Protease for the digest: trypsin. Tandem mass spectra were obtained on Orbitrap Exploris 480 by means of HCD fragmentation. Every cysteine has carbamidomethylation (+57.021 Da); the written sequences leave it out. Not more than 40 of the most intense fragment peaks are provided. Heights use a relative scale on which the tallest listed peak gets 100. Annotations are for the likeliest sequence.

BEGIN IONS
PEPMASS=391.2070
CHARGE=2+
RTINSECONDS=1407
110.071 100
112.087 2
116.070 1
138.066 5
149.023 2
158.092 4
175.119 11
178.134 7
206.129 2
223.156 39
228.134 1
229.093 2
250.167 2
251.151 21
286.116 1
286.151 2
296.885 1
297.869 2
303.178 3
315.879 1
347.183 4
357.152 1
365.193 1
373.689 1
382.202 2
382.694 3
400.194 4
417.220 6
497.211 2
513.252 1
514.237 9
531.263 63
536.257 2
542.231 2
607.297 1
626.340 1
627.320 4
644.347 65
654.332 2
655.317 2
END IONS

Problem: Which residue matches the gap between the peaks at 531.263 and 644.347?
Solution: Measured gap 113.084 versus residue mass 113.084: a match to leucine or isoleucine (L/I).

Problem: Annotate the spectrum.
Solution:
y1 +R 175.119
y3 +GA 303.178
y4 +N 417.220
y5 +N 531.263
y6 +L 644.347
b2 +HL 251.151
b3 +N 365.193
b5 +NG 536.257
b6 +A 607.297
y1-NH3 158.092
y3-NH3 286.151
y4-NH3 400.194
y5-NH3 514.237
y6-NH3 627.320
b3-H2O 347.183
a2 223.156
precursor-H2O 2+ 382.202
precursor-NH3 2+ 382.694
int LN 228.134
int NN 229.093
int NNG 286.116
int NNGA 357.152
imm H 110.071
imm R-NH3 112.087

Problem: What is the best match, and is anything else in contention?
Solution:
#1 HLNNGAR (confidence 99%)

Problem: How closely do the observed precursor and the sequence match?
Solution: Error +0.5 ppm vs. calculated m/z 391.2068.

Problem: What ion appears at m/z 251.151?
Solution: m/z 251.151: b2, the first 2 residues (HL), charge 1+.

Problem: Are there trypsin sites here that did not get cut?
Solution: None were missed.

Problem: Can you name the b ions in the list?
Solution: b2, b3, b5 and b6.